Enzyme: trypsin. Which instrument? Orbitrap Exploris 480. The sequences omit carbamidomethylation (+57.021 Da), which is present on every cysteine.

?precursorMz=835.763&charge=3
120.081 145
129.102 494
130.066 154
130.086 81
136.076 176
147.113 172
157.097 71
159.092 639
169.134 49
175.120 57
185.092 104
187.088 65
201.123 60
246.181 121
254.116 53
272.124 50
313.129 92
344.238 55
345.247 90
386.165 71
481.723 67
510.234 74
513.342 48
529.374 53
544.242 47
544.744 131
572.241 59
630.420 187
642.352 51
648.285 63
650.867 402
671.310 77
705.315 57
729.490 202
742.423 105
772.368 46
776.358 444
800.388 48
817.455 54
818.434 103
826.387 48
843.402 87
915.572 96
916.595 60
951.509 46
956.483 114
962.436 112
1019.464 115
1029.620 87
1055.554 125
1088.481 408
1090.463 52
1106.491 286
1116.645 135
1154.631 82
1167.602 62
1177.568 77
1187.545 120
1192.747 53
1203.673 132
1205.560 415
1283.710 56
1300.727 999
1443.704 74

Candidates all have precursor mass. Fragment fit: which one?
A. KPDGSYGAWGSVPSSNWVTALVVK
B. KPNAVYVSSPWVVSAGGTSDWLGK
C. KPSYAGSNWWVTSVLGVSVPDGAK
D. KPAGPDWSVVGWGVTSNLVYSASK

Option A. The number of matched b and y ions is 20 for A, 2 for B, 3 for C and 1 for D.

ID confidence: very high, 99%
Labelled peaks: 147.113 is y1, 246.181 is y2, 345.247 is y3, 529.374 is y5, 630.420 is y6, 729.490 is y7, 915.572 is y8, 1029.620 is y9, 1116.645 is y10, 1203.673 is y11, 1300.727 is y12, 650.867 is y12^2+, 705.315 is b7, 776.358 is b8, 962.436 is b9, 481.723 is b9^2+, 1019.464 is b10, 510.234 is b10^2+, 1106.491 is b11, 1205.560 is b12, 129.102 is y1-H2O, 130.086 is y1-NH3, 1283.710 is y12-NH3, 642.352 is y12-NH3^2+, 1088.481 is b11-H2O, 544.744 is b11-H2O^2+, 1187.545 is b12-H2O, 1177.568 is a12, 157.097 is int. PS-CO, 185.092 is int. PS, 201.123 is int. VT, 254.116 is int. PSS-H2O, 272.124 is int. PSS, 386.165 is int. PSSN, 136.076 is imm Y, 159.092 is imm W